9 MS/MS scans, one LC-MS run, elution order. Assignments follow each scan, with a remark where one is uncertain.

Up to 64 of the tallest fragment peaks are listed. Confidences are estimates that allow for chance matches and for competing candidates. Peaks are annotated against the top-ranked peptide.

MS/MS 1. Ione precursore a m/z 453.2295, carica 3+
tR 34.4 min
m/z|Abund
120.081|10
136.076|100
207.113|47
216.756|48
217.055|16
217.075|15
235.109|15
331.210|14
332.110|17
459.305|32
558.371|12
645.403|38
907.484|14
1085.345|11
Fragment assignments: 459.305 y4; 558.371 y5 +V; 645.403 y6 +S; 907.484 y8 +DF; 235.109 b2 +YA; 207.113 a2; 332.110 SED internal; 120.081 imm(F); 136.076 imm(Y)
Ranking:
- YASEDFSVGVRK | fairly high
Calculated monoisotopic mass: 1356.6674 Da
Species: Streptococcus mutans

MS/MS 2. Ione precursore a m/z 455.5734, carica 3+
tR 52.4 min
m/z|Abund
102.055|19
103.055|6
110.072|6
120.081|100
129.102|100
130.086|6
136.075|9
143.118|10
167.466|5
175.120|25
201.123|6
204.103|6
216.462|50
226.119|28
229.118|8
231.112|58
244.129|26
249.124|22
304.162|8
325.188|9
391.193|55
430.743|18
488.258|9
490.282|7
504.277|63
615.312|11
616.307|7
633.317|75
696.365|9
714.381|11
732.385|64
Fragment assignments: 175.120 y1 +R; 304.162 y2 +E; 391.193 y3 +S; 504.277 y4 +L; 430.743 y7++ +KVE; 488.258 y8++ +D; 633.317 b5; 732.385 b6 +V; 244.129 y4-NH3++; 615.312 b5-H2O; 616.307 b5-NH3; 714.381 b6-H2O; 102.055 a1; 249.124 a2; 201.123 LS internal; 229.118 LD internal; 120.081 imm(F)
Ranking:
- EFLDKVELSER | high
Calculated monoisotopic mass: 1363.6983 Da
Species: Streptococcus mutans

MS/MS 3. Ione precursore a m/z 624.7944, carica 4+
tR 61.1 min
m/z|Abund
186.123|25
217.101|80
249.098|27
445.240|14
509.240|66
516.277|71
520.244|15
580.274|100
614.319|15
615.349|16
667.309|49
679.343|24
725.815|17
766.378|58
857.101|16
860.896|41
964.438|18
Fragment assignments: 509.240 y5; 580.274 y6 +A; 679.343 y7 +V; 520.244 b4; 667.309 b5 +F; 766.378 b6 +V; 725.815 b12++; 860.896 b15++ +VNG; 445.240 y5-CH4SO; 516.277 y6-CH4SO; 615.349 y7-CH4SO
Ranking:
- KFEDFVFNDNHGVNGPVAGM[+15.9949]SAK | fairly high
Calculated monoisotopic mass: 2495.1540 Da
Species: Streptococcus mutans

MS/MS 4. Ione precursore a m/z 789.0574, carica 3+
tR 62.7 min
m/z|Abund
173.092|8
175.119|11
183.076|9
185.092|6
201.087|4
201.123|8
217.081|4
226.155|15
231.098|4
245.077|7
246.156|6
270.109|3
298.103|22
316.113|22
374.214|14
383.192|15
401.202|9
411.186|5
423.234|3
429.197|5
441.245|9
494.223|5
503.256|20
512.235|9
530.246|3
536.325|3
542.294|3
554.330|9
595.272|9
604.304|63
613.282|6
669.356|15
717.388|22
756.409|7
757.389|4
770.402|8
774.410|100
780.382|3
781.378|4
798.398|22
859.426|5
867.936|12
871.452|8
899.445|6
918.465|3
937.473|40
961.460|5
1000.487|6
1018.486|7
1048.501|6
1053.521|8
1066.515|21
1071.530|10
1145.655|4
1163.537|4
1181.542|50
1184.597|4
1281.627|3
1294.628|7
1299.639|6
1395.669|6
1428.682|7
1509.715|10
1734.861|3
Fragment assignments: 175.119 y1 +R; 246.156 y2 +A; 374.214 y3 +Q; 503.256 y4 +E; 604.304 y5 +T; 717.388 y6 +L; 774.410 y7 +G; 937.473 y8 +Y; 1066.515 y9 +E; 1181.542 y10 +D; 1294.628 y11 +I; 1395.669 y12 +T; 1509.715 y13 +N; 1734.861 y15 +PK; 867.936 y15++; 918.465 y16++ +T; 201.087 b2 +EA; 316.113 b3 +D; 429.197 b4 +I; 530.246 b5 +T; 1071.530 b10; 1299.639 b12 +ID; 1428.682 b13 +E; 757.389 y7-NH3; 1048.501 y9-H2O; 1163.537 y10-H2O; 859.426 y15-NH3++; 183.076 b2-H2O; 298.103 b3-H2O; 411.186 b4-H2O; 512.235 b5-H2O; 613.282 b6-H2O; 1053.521 b10-H2O; 1281.627 b12-H2O; 173.092 a2; 401.202 a4; 217.081 DE-CO internal; 226.155 PK internal; 231.098 TE internal; 245.077 DE internal; 441.245 TPKN internal; 554.330 PKNTI internal; 669.356 PKNTID internal
Ranking:
- EADITTPKNTIDEYGLTEQAR | high
Calculated monoisotopic mass: 2364.1445 Da
Species: Streptococcus mutans

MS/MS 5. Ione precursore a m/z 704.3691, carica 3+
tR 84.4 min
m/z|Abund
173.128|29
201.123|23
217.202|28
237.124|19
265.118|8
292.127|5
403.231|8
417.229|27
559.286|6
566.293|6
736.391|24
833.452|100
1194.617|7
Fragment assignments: 403.231 y4; 566.293 y5 +Y; 833.452 y8 +PGL; 417.229 y8++; 201.123 b2 +TV; 736.391 b7; 173.128 a2; 237.124 TY-CO internal; 265.118 TY internal; 292.127 YQ internal; 559.286 PGLYQ internal
Ranking:
- TVLTYGTGTEAAIPGLYQAGK | fairly high
Calculated monoisotopic mass: 2110.0946 Da
Species: Streptococcus mutans

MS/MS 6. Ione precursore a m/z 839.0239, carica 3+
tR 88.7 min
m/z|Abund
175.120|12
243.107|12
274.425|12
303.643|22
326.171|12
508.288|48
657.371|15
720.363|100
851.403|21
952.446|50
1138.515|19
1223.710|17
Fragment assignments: 175.120 y1 +R; 508.288 y4 +GLY; 720.363 y6 +PD; 851.403 y7 +M; 952.446 y8 +T; 1138.515 y9 +W; 303.643 y5-NH3++
Ranking:
- TM[+15.9949]M[+15.9949]AYLSSSGNSDWTMPDGLYR | fairly high
Calculated monoisotopic mass: 2514.0501 Da
Species: Streptococcus mutans

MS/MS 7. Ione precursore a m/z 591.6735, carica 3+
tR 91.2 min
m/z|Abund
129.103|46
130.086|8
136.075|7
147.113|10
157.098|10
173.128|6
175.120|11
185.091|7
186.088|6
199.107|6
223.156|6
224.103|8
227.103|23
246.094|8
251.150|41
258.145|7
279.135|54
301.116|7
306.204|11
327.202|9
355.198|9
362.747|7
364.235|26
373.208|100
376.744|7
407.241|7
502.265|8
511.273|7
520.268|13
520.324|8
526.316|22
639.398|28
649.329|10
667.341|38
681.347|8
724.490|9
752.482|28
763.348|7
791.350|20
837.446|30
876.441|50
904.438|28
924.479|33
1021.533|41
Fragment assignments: 147.113 y1 +K; 373.208 y3 +PE; 520.268 y4 +F; 667.341 y5 +F; 837.446 y7 +GI; 924.479 y8 +S; 1021.533 y9 +P; 511.273 y9++; 526.316 b4; 639.398 b5 +L; 752.482 b6 +I; 376.744 b6++; 129.103 y1-H2O; 130.086 y1-NH3; 258.145 y2-H2O; 355.198 y3-H2O; 502.265 y4-H2O; 649.329 y5-H2O; 724.490 a6; 157.098 PS-CO internal; 185.091 PS internal; 199.107 PE-CO internal; 223.156 LH-CO internal; 227.103 PE internal; 251.150 LH internal; 364.235 LHL internal
Ranking:
- FKLHLIPSGIFFPEK | high
Calculated monoisotopic mass: 1772.0025 Da
Species: Streptococcus mutans

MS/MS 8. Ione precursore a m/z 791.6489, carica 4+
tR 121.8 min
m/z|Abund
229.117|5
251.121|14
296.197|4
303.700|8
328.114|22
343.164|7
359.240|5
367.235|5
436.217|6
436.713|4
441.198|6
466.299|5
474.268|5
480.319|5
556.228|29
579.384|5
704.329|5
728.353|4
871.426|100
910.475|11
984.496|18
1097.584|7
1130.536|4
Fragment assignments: 359.240 y3 +AIR; 474.268 y4 +D; 871.426 y8; 436.217 y8++; 984.496 y9 +I; 1097.584 y10 +I; 480.319 b5; 579.384 b6 +V; 343.164 y6-H2O++; 229.117 DI internal; 296.197 PVV internal; 328.114 DPD internal; 367.235 GIPV internal; 441.198 PDDI internal; 556.228 PDDID internal
Ranking:
- LGIPVVAM[+15.9949]VDTNADPDDIDVIIPANDDAIR | low

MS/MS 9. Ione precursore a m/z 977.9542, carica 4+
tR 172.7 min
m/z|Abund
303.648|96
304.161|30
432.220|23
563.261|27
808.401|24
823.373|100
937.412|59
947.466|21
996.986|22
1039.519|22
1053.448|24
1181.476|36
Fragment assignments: 304.161 y2 +ER; 432.220 y3 +Q; 563.261 y4 +M; 823.373 y6 +PY; 937.412 y7 +N; 1181.476 y9 +ED; 808.401 b15++; 947.466 b17++ +MF; 996.986 b18++ +V
Ranking:
- TKEVNAESALKEVTDMFVTLFENMEDNPYMQER | fairly high
Calculated monoisotopic mass: 3907.7954 Da
Species: Streptococcus mutans

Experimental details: Source organism: Streptococcus mutans serotype C. Enzyme: trypsin. The mass spectrometer was Q Exactive HF.